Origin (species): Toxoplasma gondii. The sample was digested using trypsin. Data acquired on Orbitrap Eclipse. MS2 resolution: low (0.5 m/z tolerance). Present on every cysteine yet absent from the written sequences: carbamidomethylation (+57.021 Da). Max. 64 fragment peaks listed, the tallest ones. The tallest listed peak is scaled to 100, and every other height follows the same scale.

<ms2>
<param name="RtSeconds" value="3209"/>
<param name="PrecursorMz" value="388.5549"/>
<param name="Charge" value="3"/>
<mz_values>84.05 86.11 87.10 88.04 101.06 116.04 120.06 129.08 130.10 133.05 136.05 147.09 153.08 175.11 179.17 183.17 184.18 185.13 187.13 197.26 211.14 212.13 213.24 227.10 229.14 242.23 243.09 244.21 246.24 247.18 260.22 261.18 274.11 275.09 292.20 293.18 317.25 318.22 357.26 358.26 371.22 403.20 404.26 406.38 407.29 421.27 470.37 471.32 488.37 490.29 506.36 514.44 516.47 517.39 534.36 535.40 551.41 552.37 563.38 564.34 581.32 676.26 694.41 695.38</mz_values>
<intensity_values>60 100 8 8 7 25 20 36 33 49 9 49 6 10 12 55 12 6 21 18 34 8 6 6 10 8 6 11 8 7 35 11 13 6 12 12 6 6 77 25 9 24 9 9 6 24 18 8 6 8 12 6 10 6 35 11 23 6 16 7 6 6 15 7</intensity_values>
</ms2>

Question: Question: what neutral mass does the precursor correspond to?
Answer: Mass (neutral) 1162.643 Da, computed as (m/z − 1.00728) × 3.

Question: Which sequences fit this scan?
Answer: KYELCLPLK
Certainty: 99%

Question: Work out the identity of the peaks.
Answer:
86.11	imm L/I
101.06	a1
129.08	y1-H2O
136.05	imm Y
147.09	y1
179.17	y3++
211.14	b3++
242.23	y2-H2O
260.22	y2
292.20	b2
357.26	y3
358.26	y3 13C
403.20	b3-H2O
421.27	b3
470.37	y4
534.36	b4
535.40	b4 13C
694.41	b5
695.38	b5 13C